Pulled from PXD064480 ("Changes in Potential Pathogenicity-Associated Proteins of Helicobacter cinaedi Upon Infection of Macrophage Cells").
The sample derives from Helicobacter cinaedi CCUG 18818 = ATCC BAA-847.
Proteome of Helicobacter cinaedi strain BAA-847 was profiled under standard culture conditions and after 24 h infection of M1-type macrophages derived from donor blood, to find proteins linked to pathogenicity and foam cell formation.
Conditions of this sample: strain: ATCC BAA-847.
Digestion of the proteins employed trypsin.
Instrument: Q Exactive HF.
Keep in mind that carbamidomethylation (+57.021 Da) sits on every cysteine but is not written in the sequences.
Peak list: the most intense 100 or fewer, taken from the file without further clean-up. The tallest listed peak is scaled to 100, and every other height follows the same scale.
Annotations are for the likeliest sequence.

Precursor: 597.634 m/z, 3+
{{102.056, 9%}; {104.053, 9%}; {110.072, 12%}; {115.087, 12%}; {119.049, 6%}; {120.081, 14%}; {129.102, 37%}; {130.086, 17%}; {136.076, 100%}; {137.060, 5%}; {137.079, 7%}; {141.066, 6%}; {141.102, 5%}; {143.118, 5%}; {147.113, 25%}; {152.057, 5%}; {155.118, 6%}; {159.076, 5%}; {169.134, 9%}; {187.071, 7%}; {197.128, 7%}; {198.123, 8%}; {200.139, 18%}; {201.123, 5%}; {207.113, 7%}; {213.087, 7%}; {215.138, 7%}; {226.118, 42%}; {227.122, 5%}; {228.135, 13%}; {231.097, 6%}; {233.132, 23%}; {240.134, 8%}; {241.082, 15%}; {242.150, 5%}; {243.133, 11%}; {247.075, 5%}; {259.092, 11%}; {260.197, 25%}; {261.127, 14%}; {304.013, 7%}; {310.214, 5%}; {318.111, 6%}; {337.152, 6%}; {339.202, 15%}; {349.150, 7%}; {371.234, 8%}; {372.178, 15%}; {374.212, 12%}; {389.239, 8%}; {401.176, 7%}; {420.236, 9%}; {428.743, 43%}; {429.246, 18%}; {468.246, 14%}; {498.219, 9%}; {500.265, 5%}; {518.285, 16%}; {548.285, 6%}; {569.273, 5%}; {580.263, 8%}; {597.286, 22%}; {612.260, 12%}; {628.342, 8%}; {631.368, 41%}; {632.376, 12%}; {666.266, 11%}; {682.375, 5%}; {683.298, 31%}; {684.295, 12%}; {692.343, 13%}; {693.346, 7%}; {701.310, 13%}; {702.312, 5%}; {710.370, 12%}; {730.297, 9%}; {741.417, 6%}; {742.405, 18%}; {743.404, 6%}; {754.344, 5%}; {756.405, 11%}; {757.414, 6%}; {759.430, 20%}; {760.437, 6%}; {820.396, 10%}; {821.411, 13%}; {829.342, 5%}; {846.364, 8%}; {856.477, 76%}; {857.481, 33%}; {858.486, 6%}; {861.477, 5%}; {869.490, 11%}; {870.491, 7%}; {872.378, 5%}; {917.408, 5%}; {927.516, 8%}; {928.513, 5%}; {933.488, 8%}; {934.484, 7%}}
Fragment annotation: y1 +K at 147.113, y2 +L at 260.197, y3 +E at 389.239, y4 +E at 518.285, y5 +L at 631.368, y6 +Q at 759.430, y7 +P at 856.477, y7++ at 428.743, y8 +A at 927.516, b2 +EE at 259.092, b6 at 701.310, y1-H2O at 129.102, y1-NH3 at 130.086, y3-H2O at 371.234, y6-H2O at 741.417, y6-NH3 at 742.405, b2-H2O at 241.082, b4-H2O at 498.219, b5-H2O at 612.260, b6-H2O at 683.298, b7-H2O at 846.364, b8-H2O at 917.408, a1 at 102.056, a2 at 231.097, int(PQ-CO) at 198.123, int(LE-CO) at 215.138, int(PQ) at 226.118, int(QL) at 242.150, int(LE) at 243.133, int(PQL) at 339.202, int(NAY) at 349.150, int(LEE) at 372.178, int(PQLE) at 468.246, int(PQLEE) at 597.286, int(PQLEEL) at 710.370, imm(Y) at 136.076, imm(Y) isotope at 137.079, int(PQ) isotope at 227.122, y7++ isotope at 429.246, y5 isotope at 632.376, b6-H2O isotope at 684.295, b6 isotope at 702.312, y6-NH3 isotope at 743.404, y6 isotope at 760.437, y7 isotope at 857.481, y7 2nd isotope at 858.486, y8 isotope at 928.513
Peptide candidates: {"EEEKNAYAPQLEELK": 0.99}
Formula: C78H123N19O29 | Theoretical neutral mass: 1789.8734 Da | Explained intensity: 66% | Backbone bonds with an ion: 10 of 14 | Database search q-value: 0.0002 | Protein: Zinc ribbon domain protein (HCBAA847_0271, A0AAI8ML17) | Position in protein: 122-136 | Organism: Helicobacter cinaedi | Order not shown by the fragments: E3-A6
Likely also present: M(ox)LLQAVEM(ox)AR [z=2] - b2 at 261.127, b3 at 374.212, y6 at 692.343, y7 at 820.396, y8 at 933.488